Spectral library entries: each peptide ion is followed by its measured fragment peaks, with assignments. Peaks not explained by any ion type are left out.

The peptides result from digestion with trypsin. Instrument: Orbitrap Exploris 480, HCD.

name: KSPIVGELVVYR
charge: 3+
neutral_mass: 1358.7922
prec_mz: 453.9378
peakList:
  136.076: 12.1  # immonium Y
  157.097: 7.1  # b3++
  158.093: 6.7  # y1-NH3
  159.077: 6.0  # internal GE-CO
  175.119: 39.6  # y1
  183.150: 12.2  # internal PI-CO
  185.092: 4.9  # internal SP
  185.164: 11.7  # internal IV-CO
  187.071: 15.6  # internal GE
  211.144: 13.5  # internal PI
  213.160: 4.7  # internal IV
  216.134: 3.4  # b2
  268.663: 3.3  # y4++
  286.141: 4.0  # internal VGE
  298.176: 6.4  # internal SPI
  300.157: 4.8  # internal GEL
  310.212: 12.1  # internal PIV
  321.157: 22.8  # y2-NH3
  338.182: 34.1  # y2
  367.235: 7.2  # internal PIVG
  399.224: 5.0  # internal IVGE
  420.224: 6.0  # y3-NH3
  426.270: 23.3  # b4
  437.251: 100.0  # y3
  496.280: 12.5  # internal PIVGE
  507.334: 3.3  # b5-H2O
  525.340: 11.2  # b5
  536.319: 93.8  # y4
  564.345: 3.5  # b6-H2O
  582.359: 11.7  # b6
  609.365: 3.5  # internal PIVGEL
  649.403: 34.3  # y5
  683.412: 4.5  # a7
  711.408: 44.7  # b7
  778.449: 6.2  # y6
  824.488: 16.5  # b8
  835.470: 25.1  # y7
  923.547: 3.9  # b9
Certainty: confident